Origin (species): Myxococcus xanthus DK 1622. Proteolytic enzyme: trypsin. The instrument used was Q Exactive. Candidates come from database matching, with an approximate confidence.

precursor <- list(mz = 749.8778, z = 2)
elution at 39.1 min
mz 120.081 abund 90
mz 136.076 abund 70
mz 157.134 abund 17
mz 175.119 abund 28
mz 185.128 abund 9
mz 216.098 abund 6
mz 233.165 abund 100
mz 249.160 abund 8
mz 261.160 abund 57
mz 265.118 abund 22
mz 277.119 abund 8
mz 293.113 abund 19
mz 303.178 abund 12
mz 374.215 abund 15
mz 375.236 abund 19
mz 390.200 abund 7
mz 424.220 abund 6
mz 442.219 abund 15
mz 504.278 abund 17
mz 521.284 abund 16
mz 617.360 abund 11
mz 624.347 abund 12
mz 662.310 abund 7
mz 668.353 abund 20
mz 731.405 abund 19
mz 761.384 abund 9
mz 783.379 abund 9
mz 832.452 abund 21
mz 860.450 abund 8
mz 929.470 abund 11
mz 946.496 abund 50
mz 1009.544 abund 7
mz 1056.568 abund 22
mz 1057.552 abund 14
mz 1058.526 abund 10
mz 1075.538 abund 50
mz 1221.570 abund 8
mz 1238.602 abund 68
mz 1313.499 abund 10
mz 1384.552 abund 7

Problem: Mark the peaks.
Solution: 233.165 is a(2), 120.081 is imm(F), 136.076 is imm(Y), 1238.602 is y(10), 261.160 is b(2), 1075.538 is y(9), 946.496 is y(8), 175.119 is y(1), 265.118 is int YE-28, 832.452 is y(7), 293.113 is int YE, 731.405 is y(6), 375.236 is y(3), 504.278 is y(4), 929.470 is y(8)-17, 617.360 is y(5), 1221.570 is y(10)-17, 424.220 is b(3), 216.098 is int NT

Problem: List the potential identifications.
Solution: FLYENTNLESIR
Posterior probability: 0.99
Runners-up: -

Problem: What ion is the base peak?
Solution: The identity of the m/z 233.165 peak is a(2): the first 2 residues (FL), charge 1+, minus CO.

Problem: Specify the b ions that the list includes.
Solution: b2 and b3.